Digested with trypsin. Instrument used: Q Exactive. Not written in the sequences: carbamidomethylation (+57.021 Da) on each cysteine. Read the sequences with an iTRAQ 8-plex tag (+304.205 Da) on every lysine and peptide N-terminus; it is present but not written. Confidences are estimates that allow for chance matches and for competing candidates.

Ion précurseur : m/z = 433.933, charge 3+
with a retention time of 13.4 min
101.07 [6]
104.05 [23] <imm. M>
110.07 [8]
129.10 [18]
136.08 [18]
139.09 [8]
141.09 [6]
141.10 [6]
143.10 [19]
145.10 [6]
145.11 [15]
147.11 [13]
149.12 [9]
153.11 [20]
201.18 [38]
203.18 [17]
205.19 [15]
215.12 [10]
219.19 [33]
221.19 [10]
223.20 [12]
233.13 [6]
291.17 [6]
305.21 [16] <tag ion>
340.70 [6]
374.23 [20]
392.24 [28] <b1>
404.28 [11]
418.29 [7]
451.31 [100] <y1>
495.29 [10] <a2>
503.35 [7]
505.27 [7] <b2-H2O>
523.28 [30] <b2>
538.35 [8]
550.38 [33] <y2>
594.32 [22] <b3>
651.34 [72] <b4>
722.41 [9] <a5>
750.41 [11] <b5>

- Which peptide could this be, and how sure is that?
  SMAGVVK [very high]